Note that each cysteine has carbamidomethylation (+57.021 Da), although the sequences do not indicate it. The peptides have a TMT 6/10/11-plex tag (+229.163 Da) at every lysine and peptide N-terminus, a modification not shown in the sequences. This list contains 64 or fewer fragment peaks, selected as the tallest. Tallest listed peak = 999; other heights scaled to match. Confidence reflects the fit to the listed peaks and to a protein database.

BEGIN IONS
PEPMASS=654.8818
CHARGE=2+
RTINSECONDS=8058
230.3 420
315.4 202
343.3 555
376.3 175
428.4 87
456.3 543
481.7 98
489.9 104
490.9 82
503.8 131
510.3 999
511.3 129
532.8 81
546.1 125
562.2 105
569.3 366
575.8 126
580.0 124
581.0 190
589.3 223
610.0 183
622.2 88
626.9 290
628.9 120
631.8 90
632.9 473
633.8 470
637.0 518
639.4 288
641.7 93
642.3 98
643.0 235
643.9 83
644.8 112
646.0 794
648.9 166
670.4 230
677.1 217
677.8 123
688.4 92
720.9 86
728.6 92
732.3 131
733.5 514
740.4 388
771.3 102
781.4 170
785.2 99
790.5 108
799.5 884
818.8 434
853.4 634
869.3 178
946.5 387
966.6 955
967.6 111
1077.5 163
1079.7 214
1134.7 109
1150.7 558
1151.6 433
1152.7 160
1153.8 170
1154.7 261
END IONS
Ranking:
1) LIITEFMGR, probability 0.99
PTMs: only the fixed ones
Calculated mass: 1307.7474 Da
Error: +1.2 ppm
Precursor neutral mass: 1307.749 Da
Order not shown by the fragments: none
Peak labels: y4 (510.3), y5 (639.4), y6 (740.4), y7 (853.4), y8 (966.6), b1 (343.3), b2 (456.3), b3 (569.3), b4 (670.4), b5 (799.5), b6 (946.5), b7 (1077.5), b8 (1134.7), b5-H2O (781.4), a1 (315.4), a2 (428.4), prec-H2O++ (646.0), y4 iso1 (511.3), y8 iso1 (967.6)

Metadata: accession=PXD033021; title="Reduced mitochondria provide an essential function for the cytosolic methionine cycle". Sample species: Paratrimastix pyriformis. Experimental condition: material: cells; tmt channels: differential centrifugation subcellular fractions (LOPIT). Enzyme used for proteolysis: trypsin. How were the spectra acquired? On Orbitrap Fusion, using CID. MS2 resolution: low (0.5 m/z tolerance).